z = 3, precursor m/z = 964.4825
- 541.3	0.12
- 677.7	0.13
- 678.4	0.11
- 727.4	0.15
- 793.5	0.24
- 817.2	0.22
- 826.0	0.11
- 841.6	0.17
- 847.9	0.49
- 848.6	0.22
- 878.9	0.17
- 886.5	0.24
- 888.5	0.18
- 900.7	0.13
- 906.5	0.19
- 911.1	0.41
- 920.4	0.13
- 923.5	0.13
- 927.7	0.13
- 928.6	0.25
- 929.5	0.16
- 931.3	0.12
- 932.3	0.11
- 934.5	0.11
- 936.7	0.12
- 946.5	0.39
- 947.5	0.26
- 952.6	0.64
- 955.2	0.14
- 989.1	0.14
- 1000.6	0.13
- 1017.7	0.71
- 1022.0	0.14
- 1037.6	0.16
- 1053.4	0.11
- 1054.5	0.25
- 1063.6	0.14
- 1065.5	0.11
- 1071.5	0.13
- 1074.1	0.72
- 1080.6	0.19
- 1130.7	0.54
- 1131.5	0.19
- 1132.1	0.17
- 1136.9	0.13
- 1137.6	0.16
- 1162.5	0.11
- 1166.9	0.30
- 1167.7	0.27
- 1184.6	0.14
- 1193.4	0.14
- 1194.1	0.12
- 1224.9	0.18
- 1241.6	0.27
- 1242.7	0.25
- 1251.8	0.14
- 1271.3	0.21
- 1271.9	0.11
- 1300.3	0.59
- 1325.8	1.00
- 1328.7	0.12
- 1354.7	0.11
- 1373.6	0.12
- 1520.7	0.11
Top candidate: QISDDADLGRPQLQIGFNC[Propionamide]FLVDQK
How sure: moderate
Measured neutral mass: 2890.426 Da
What each peak is:
923.5 → y7
1037.6 → y8
1184.6 → y9
1241.6 → y10
1354.7 → y11
911.1 → y15(2+)
989.1 → y16(2+)
1017.7 → y17(2+)
1074.1 → y18(2+)
1224.9 → y21(2+)
1325.8 → y23(2+)
1071.5 → b10
826.0 → b15(2+)
1251.8 → b22(2+)
906.5 → y7-17
541.3 → b5-18
1053.4 → b10-18
1054.5 → b10-17
1300.3 → b23-18(2+)
1242.7 → y10 13C

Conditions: Taxon: Magallana gigas. The sample: material: gill mitochondria; extract: phosphoprotein-enriched mitochondrial proteins. Enzymatic digestion was performed using trypsin. Low-resolution MS/MS; allow 0.5 m/z on fragment masses.